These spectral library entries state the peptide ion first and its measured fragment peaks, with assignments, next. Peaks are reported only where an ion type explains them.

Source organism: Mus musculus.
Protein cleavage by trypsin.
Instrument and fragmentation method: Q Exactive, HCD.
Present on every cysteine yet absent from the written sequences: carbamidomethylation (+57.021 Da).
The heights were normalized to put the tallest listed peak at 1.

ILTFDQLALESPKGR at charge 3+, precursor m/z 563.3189
120.081:0.19 "immonium F"
175.119:0.08 "y_1+"
185.129:0.04 "LA internal"
187.144:0.04 "LT-CO internal"
197.128:0.05 "LT-H2O internal"
199.181:0.83 "a_2+"
214.155:0.05 "QL-CO internal"
215.139:0.07 "LT internal"
221.129:0.39 "TF-CO internal"
226.156:0.04 "PK internal"
227.175:0.34 "b_2+"
231.113:0.04 "TF-H2O internal"
232.140:0.06 "y_2+"
242.150:0.04 "QL internal"
243.133:0.02 "LE internal"
244.093:0.18 "DQ internal"
249.123:0.16 "TF internal"
263.101:0.07 "FD internal"
272.665:0.02 "y_5++"
310.213:0.04 "b_3-H2O+"
313.188:0.04 "QLA internal"
357.177:0.10 "DQL internal"
364.150:0.12 "TFD internal"
391.160:0.10 "FDQ internal"
393.730:0.02 "y_7++"
428.215:0.06 "DQLA internal"
429.247:0.08 "y_8++"
457.289:0.26 "y_4+"
485.787:0.07 "y_9++"
492.208:0.08 "TFDQ internal"
504.244:0.04 "FDQL internal"
527.294:0.02 "y_5-NH3+"
540.810:0.05 "y_10-H2O++"
541.307:0.13 "y_10-NH3++"
544.321:0.53 "y_5+"
549.816:0.04 "y_10++"
550.316:0.04 "y_10++ 13C"
607.331:0.16 "y_11++"
655.355:0.05 "y_6-H2O+"
673.364:0.51 "y_6+"
680.865:0.09 "y_12++"
700.368:0.06 "b_6-H2O+"
731.390:0.14 "y_13++"
769.429:0.02 "y_7-NH3+"
786.447:0.68 "y_7+"
839.469:0.02 "y_8-H2O+"
857.484:1.00 "y_8+"
970.569:0.35 "y_9+"
1081.609:0.06 "y_10-NH3+"
1098.627:0.09 "y_10+"
1213.655:0.18 "y_11+"
Est. probability: 0.99

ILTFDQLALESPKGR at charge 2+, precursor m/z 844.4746
120.081:0.11 "immonium F"
175.120:0.09 "y_1+"
199.180:0.41 "a_2+"
215.139:0.07 "LT internal"
221.129:0.15 "TF-CO internal"
226.155:0.04 "PK internal"
227.175:0.34 "b_2+"
232.140:0.08 "y_2+"
242.150:0.04 "QL internal"
244.092:0.06 "DQ internal"
249.123:0.08 "TF internal"
310.213:0.15 "b_3-H2O+"
328.223:0.17 "b_3+"
364.150:0.13 "TFD internal"
391.161:0.09 "FDQ internal"
457.287:0.31 "y_4+"
477.236:0.06 "LTFD internal"
492.209:0.06 "TFDQ internal"
541.305:0.07 "y_10-NH3++"
544.321:0.51 "y_5+"
572.314:0.05 "b_5-H2O+"
607.336:0.10 "y_11++"
655.358:0.07 "y_6-H2O+"
673.362:0.38 "y_6+"
680.868:0.09 "y_12++"
700.374:0.07 "b_6-H2O+"
718.372:0.08 "b_6+"
731.389:0.18 "y_13++"
786.446:0.54 "y_7+"
835.469:0.05 "precursor-H2O++"
835.969:0.07 "precursor-H2O++ 13C"
857.483:1.00 "y_8+"
970.569:0.45 "y_9+"
1081.605:0.13 "y_10-NH3+"
1098.629:0.35 "y_10+"
1213.657:0.42 "y_11+"
1360.724:0.22 "y_12+"
1461.771:0.35 "y_13+"
Est. probability: 0.99